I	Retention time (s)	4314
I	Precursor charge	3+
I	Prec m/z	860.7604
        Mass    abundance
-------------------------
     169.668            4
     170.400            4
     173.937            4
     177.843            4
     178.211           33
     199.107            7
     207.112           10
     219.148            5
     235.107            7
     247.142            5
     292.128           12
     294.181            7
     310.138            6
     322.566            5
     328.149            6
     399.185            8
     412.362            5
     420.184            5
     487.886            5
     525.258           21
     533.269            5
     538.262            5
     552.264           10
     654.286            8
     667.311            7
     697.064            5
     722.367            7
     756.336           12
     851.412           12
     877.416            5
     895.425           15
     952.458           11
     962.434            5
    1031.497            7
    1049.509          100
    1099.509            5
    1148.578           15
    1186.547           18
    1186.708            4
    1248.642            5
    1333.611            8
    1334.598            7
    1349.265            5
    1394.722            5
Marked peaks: 294.181 is y2 +FK, 552.264 is y4 +EE, 722.367 is y6 +AV, 851.412 is y7 +E, 952.458 is y8 +T, 1049.509 is y9 +P, 525.258 is y9^2, 1148.578 is y10 +V, 1394.722 is y12 +FV, 235.107 is b2 +AY, 292.128 is b3 +G, 654.286 is b7, 895.425 is b9 +LQ, 1186.547 is b11 +YQ, 1333.611 is b12 +F, 1031.497 is y9-H2O, 877.416 is b9-H2O, 207.112 is a2, 199.107 is int(PT), 219.148 is int(FV-CO), 247.142 is int(FV), 310.138 is int(PTE-H2O), 328.149 is int(PTE), 399.185 is int(PTEA), 420.184 is int(QYQ), 533.269 is int(LQYQ), 538.262 is int(YQFV)
Putative peptide: AYGSAGFLQYQFVVPTEAVEEFK
Estimated confidence: 0.99
Next best: none in contention
PTMs: none; Error: +0.4 ppm; Cleavages seen: 13 of 22; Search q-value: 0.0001; Measured neutral mass: 2579.259 Da

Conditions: The specimen is from Mycolicibacterium smegmatis. Digestion enzyme: trypsin. Data were collected with HCD fragmentation on Orbitrap Fusion Lumos.